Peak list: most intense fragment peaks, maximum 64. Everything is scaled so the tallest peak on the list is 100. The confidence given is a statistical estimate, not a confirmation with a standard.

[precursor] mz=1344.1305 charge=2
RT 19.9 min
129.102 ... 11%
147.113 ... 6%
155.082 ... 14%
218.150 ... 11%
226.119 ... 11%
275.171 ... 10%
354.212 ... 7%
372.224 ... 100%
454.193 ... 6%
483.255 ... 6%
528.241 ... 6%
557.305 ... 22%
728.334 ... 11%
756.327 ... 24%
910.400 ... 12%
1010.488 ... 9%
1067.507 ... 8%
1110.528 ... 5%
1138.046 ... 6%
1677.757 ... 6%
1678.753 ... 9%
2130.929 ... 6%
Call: GAP(+15.99)GDRGEPGPP(+15.99)GPAGFAGPP(+15.99)GADGQPGAK
Match confidence: 30%
Other contenders: none close
Observed mass: 2686.246 Da
Peak identities: {"372.22": "y(4)", "756.33": "b(8)", "557.31": "y(6)", "155.08": "internal PG", "910.40": "b(10)", "226.12": "internal QP", "728.33": "a(8)", "129.10": "y(1)-H2O", "218.15": "y(2)", "275.17": "y(3)", "1010.49": "y(11)", "1678.75": "b(19) iso1", "1067.51": "y(12)", "354.21": "y(4)-H2O", "483.26": "y(5)-NH3", "147.11": "y(1)", "1677.76": "b(19)", "454.19": "internal PP(+15.99)GAD", "2130.93": "b(24)"}

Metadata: The sample was taken from Homo sapiens. Laser capture microdissection of IFM or fascicle from 8 µm longitudinal sections, in-solution tryptic digestion, nanoLC (Ultimate 3000) on Q Exactive Orbitrap MS/MS. Conditions of this sample: material: Achilles tendon; extract: fascicle (laser capture). The protease used was trypsin. Mass spectrometer used: Q Exactive.